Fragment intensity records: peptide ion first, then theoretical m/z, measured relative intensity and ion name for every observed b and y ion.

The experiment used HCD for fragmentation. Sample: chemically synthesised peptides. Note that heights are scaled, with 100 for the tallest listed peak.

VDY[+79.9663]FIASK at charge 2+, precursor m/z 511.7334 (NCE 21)
(147.113) 7 <y1>
(215.103) 43 <b2>
(234.145) 21 <y2>
(305.182) 35 <y3>
(418.266) 11 <y4>
(458.132) 17 <b3>
(462.199) 15 <y7^2+>
(565.334) 15 <y5>
(605.201) 17 <b4>
(718.285) 11 <b5>
(789.322) 7 <b6>
(808.364) 71 <y6>
(876.354) 2 <b7>
(923.391) 100 <y7>

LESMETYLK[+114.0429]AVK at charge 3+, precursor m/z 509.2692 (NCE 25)
(147.113) 32 <y1>
(243.134) 57 <b2>
(246.181) 15 <y2>
(280.182) 4 <y4^2+>
(317.218) 25 <y3>
(330.166) 7 <b3>
(336.724) 16 <y5^2+>
(418.255) 15 <y6^2+>
(461.206) 4 <b4>
(468.779) 8 <y7^2+>
(533.301) 9 <y8^2+>
(559.356) 79 <y4>
(590.249) 9 <b5>
(598.821) 8 <y9^2+>
(640.813) 2 <b10^2+>
(642.337) 100 <y10^2+>
(672.440) 71 <y5>
(706.858) 41 <y11^2+>
(835.504) 31 <y6>
(854.360) 13 <b7>
(936.551) 28 <y7>
(967.444) 6 <b8>
(1065.594) 22 <y8>
(1280.619) 3 <b10>

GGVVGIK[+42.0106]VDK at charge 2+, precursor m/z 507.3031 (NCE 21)
(147.113) 4 <y1>
(214.119) 40 <b3>
(262.140) 9 <y2>
(313.187) 28 <b4>
(361.208) 7 <y3>
(370.208) 8 <b5>
(400.747) 38 <y7^2+>
(450.282) 7 <y8^2+>
(478.792) 1 <y9^2+>
(483.293) 8 <b6>
(531.314) 20 <y4>
(644.398) 15 <y5>
(653.398) 4 <b7>
(701.419) 100 <y6>
(752.466) 5 <b8>
(800.488) 33 <y7>
(867.493) 3 <b9>

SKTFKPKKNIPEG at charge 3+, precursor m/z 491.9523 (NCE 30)
(205.082) 4 <y2>
(216.134) 39 <b2>
(302.135) 58 <y3>
(317.182) 5 <b3>
(409.250) 1 <b7^2+>
(441.756) 9 <y8^2+>
(464.250) 3 <b4>
(473.298) 2 <b8^2+>
(505.803) 8 <y9^2+>
(530.319) 5 <b9^2+>
(579.338) 11 <y10^2+>
(586.861) 29 <b10^2+>
(592.345) 23 <b5>
(629.861) 100 <y11^2+>
(635.388) 4 <b11^2+>
(657.357) 3 <y6>
(693.909) 3 <y12^2+>
(699.909) 5 <b12^2+>
(785.452) 1 <y7>
(882.504) 18 <y8>
(1010.599) 1 <y9>